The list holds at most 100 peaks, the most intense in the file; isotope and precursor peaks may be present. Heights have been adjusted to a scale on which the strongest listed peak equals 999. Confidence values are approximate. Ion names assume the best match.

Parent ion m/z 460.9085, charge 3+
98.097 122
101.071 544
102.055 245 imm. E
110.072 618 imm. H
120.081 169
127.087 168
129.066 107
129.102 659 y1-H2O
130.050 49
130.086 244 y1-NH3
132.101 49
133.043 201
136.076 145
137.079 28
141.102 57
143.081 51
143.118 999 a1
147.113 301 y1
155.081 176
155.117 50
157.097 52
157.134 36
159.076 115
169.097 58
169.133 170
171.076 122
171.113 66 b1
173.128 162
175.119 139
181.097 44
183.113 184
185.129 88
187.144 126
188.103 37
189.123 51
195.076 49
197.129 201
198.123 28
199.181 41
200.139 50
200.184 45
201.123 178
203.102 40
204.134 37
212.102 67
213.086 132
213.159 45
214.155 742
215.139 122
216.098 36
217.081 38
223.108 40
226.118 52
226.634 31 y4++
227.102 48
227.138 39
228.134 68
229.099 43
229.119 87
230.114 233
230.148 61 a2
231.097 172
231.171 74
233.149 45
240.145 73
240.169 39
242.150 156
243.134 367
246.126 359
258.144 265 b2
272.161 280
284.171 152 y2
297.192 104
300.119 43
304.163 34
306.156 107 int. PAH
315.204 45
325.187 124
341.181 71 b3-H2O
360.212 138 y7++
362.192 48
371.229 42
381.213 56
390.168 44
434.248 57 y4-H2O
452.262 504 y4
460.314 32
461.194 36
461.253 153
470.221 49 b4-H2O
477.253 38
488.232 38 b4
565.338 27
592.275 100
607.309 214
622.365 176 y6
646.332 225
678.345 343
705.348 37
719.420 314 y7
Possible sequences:
1. [Carbamidomethyl]-ISTESSPGLPAHK, probability 0.80
2. other, probability 0.20
Precursor neutral mass: 1379.704 Da

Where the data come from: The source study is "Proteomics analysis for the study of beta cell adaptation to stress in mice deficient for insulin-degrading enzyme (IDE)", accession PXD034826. Organism of origin: Mus musculus. The sample: strain: NOD; material: pancreatic islets. Peptides were generated by digestion with trypsin. Acquisition was done on timsTOF. Fragment m/z values are singly charged equivalents where a charge could be assigned, and as recorded otherwise.